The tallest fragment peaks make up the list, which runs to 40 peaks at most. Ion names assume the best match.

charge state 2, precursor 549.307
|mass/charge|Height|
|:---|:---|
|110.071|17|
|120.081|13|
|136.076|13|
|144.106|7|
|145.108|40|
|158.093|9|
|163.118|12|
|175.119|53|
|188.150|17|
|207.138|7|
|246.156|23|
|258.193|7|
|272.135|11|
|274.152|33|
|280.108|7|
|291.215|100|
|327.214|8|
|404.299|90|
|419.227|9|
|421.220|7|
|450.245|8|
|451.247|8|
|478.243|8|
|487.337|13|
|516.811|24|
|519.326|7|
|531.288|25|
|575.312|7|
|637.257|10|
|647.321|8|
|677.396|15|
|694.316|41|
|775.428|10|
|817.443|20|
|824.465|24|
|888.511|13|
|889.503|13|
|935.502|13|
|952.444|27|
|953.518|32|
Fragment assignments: y1 = 291.215 | y2 = 404.299 | y3 = 519.326 | y5 = 677.396 | y6 = 824.465 | b1 = 274.152 | b2 = 421.220 | b3 = 478.243 | b5 = 694.316 | a1 = 246.156 | a3 = 450.245 | immonium F = 120.081 | cleaved tag = 145.108
Leading candidate: [iTRAQ4plex]-EFGTN[Deamidated]IK[iTRAQ4plex] (0.99)
Modified residues: an iTRAQ 4-plex tag on the N-terminus, deamidation on N5 and an iTRAQ 4-plex tag on K7; Chemical formula: C44[13C]6H80N10[15N]2O15; Calculated mass: 1096.6008 Da; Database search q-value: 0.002; Taxon: Mus musculus; Observed mass: 1096.599 Da

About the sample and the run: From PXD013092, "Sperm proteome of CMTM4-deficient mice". Sample species: Mus musculus. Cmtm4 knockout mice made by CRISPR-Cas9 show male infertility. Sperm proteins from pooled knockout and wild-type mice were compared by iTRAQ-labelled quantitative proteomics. Sample details: material: sperm; itraq mix: Cmtm4 knockout and wild type. Proteolysis: trypsin. Mass spectrometer: Q Exactive.